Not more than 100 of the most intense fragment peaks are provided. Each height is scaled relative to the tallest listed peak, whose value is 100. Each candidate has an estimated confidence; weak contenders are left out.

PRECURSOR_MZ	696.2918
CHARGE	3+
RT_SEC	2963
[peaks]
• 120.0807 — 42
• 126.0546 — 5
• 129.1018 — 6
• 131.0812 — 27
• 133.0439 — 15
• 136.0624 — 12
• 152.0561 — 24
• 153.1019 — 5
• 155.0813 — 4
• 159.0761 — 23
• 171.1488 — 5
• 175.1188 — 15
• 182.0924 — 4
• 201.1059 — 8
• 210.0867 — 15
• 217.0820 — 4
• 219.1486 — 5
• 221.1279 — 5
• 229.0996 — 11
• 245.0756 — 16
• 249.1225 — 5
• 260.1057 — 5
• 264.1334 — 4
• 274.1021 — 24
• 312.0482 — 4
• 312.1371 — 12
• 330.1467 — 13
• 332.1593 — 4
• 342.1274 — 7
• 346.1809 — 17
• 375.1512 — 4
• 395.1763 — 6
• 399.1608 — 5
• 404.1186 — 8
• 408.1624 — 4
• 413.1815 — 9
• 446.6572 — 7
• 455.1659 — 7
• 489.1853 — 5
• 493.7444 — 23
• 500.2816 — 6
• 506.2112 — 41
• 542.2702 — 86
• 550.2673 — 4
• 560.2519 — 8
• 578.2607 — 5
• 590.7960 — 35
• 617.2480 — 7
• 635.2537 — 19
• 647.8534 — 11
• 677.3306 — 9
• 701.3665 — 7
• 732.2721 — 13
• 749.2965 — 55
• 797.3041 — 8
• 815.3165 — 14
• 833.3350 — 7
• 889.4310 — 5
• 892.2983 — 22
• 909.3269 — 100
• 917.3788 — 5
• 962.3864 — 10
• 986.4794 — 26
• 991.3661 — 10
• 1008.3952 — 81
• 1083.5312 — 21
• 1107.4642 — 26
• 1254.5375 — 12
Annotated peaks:
y7+	909.3269
y8+	1008.3952
y6+	749.2965
imm F	120.0807
y4+	506.2112
a2+	131.0812
y9+	1107.4642
b3+	274.1021
b2+	159.0761
y7-NH3+	892.2983
y5+	635.2537
y3+	346.1809
int(DE)	245.0756
y1+	175.1188
imm C(cam)	133.0439
b8-H2O+	815.3165
y6-NH3+	732.2721
int(PMT)	330.1467
int(PMT-H2O)	312.1371
y10+	1254.5375
int(PM)	229.0996
y8-NH3+	991.3661
b9-H2O+	962.3864
int(PMTTFV)	677.3306
int(PM-CO)	201.1059
int(C(+57.02)NE)	404.1186
b8+	833.3350
y7++	455.1659
y5-H2O+	617.2480
y7-NH3++	446.6572
int(DEP)	342.1274
int(TF-CO)	221.1279
y4-NH3+	489.1853
int(TF)	249.1225
int(VC(+57.02))	260.1057
int(PMTTF)	578.2607
y6++	375.1512
int(DE-CO)	217.0820
Best hit: SADEPMTTFVVC(+57.02)NEC(+57.02)GNR - almost certain, 99%
Modifications: carbamidomethylation on C12 and carbamidomethylation on C15
Chemical formula: C83H131N25O32S3
Precursor error: -0.9 ppm
Explained intensity: 66%
Backbone bonds with an ion: 11 of 17
Measured neutral mass: 2085.854 Da
Residues the ladder does not order: S1-A2, E4-T8, G16-N17

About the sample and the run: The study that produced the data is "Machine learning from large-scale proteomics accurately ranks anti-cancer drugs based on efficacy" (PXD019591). In terms of species, the sample is from Homo sapiens. The digesting enzyme was trypsin. Acquisition instrument: Q Exactive Plus.